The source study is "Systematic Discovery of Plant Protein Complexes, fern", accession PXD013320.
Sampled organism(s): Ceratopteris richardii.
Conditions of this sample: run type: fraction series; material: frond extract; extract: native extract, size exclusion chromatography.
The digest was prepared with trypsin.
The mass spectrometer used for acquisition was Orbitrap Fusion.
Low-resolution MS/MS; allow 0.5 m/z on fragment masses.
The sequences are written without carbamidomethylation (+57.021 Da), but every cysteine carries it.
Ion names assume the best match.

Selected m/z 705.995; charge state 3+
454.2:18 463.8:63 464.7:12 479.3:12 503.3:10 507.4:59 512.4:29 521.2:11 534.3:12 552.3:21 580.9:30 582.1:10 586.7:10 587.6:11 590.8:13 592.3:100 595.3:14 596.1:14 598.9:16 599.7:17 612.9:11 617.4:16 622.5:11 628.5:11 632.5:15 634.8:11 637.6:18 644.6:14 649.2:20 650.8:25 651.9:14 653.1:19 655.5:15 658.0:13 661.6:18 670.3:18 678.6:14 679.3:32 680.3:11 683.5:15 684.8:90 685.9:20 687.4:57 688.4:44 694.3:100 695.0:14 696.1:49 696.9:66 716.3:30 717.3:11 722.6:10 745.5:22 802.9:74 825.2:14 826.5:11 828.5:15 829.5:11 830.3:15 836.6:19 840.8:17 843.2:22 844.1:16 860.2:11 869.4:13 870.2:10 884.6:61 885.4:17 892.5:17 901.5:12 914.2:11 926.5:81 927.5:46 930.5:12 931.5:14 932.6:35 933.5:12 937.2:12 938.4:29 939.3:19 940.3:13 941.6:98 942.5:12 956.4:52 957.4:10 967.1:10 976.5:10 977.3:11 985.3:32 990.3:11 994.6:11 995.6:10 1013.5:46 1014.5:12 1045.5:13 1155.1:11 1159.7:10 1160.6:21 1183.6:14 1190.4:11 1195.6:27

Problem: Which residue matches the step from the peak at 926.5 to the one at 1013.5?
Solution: The gap equals 87.0 and corresponds to serine (S), which has a residue mass of 87.0.

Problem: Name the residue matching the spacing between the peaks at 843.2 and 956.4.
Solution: Difference 113.2, in line with leucine or isoleucine (L/I) (residue mass 113.1).

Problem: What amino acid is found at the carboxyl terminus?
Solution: Lysine, written K.

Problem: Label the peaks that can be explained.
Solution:
* 454.2 = y4+
* 716.3 = y6+ +FD
* 926.5 = y8+ +PI
* 1013.5 = y9+ +S
* 507.4 = y9++
* 1160.6 = y10+ +F
* 580.9 = y10++
* 637.6 = y11++ +I
* 695.0 = y12++ +D
* 745.5 = y13++ +T
* 802.9 = y14++ +D
* 884.6 = y15++ +Y
* 941.6 = y16++ +N
* 843.2 = b7+
* 956.4 = b8+ +I
* 1190.4 = b10+ +FS
* 463.8 = y12+++ or y8++
* 552.3 = b9++ or y5-NH3+
* 985.3 = y17++ or b17++
* 717.3 = y6+ iso1
* 927.5 = y8+ iso1
* 957.4 = b8+ iso1
* 1014.5 = y9+ iso1

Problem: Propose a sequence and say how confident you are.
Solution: M[Oxidation]SNYDTDIFSPIFDGIHK, almost certain